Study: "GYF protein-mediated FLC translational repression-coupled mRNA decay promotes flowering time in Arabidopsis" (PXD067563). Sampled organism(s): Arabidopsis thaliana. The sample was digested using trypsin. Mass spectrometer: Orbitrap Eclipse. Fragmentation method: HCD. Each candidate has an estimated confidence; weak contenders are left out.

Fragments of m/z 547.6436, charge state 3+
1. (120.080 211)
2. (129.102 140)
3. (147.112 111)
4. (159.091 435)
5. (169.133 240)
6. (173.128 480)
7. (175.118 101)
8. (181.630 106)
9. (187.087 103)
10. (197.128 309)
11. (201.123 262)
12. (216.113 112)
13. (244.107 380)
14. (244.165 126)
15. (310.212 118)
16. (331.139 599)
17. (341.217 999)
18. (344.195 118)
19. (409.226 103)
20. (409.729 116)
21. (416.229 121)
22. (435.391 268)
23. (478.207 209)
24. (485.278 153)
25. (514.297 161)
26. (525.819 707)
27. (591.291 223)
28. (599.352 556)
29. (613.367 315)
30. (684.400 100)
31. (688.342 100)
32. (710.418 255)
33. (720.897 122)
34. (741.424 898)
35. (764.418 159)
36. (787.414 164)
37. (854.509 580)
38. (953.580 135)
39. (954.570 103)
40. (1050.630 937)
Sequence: ISGWFPVLGASGKPPK
Est. probability: 0.99
Modified residues: none
Matched intensity: 86%
Bond coverage: 12 of 15
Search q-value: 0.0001
Residues the ladder does not order: G3-W4, S11-K13
Marked peaks: imm. F (120.080), y1-H2O+ (129.102), y1+ (147.112), imm. W (159.091), internal PV-CO (169.133), a2+ (173.128), internal PV (197.128), b2+ (201.123), internal GW-CO (216.113), internal GW (244.107), y2+ (244.165), internal PVL (310.212), internal SGW (331.139), y3+ (341.217), internal FPV (344.195), internal SGWF (478.207), y11++ (525.819), b5+ (591.291), y12++ (599.352), y6+ (613.367), y7+ (684.400), b6+ (688.342), y14++ (720.897), y8+ (741.424), y15++ (764.418), b7+ (787.414), y9+ (854.509), y10+ (953.580), y11+ (1050.630)